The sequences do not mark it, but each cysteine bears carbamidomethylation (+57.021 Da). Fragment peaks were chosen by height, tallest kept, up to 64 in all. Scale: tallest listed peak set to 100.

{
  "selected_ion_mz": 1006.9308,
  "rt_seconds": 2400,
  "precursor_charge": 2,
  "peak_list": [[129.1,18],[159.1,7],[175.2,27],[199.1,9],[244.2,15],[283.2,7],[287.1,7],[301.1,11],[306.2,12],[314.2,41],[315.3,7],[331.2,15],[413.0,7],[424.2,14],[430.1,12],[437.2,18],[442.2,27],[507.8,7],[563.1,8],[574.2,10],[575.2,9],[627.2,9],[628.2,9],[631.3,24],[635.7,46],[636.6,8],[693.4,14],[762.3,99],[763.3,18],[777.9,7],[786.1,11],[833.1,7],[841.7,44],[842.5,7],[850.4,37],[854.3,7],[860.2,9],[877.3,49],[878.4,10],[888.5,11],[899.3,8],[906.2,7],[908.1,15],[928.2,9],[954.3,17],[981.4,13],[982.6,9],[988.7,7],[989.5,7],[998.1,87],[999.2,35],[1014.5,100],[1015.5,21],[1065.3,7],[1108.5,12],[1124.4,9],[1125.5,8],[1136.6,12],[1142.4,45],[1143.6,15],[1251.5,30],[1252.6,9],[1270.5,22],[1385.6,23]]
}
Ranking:
1. (fo)-IGDQWDKQHDMGHMMR, 85%
PTMs: formylation on the N-terminus
Formula: C83H125N27O26S3
Error: +1.0 ppm
Matched intensity: 73%
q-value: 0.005
Observed mass: 2011.847 Da
Residues whose order the peaks leave open: I1-G2
Labelled peaks: 175.2: y1+ | 306.2: y2+ | 437.2: y3+ | 574.2: y4+ | 631.3: y5+ | 762.3: y6+ | 877.3: y7+ | 1014.5: y8+ | 507.8: y8++ | 1142.4: y9+ | 1270.5: y10+ | 635.7: y10++ | 1385.6: y11+ | 693.4: y11++ | 850.4: y13++ | 908.1: y14++ | 199.1: b2+ | 314.2: b3+ | 442.2: b4+ | 628.2: b5+ | 1136.6: b9+ | 1251.5: b10+ | 860.2: y7-NH3+ | 1124.4: y9-H2O+ | 424.2: b4-H2O+ | 854.3: b7-NH3+ | 981.4: b8-H2O+ | 998.1: parent-H2O++ | 159.1: immonium W | 763.3: y6+ 13C | 878.4: y7+ 13C | 982.6: b8-H2O+ 13C | 1015.5: y8+ 13C | 1125.5: y9-H2O+ 13C | 1143.6: y9+ 13C

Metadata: The analysed material came from Sus scrofa domesticus. Sample details: strain: Duroc; material: seminal plasma extracellular vesicles; method: nano-LC C18, Orbitrap Fusion Lumos, positive mode, data-dependent acquisition. Proteolysis was carried out with trypsin. Fragment ions were generated by HCD. MS2 resolution: low (0.5 m/z tolerance).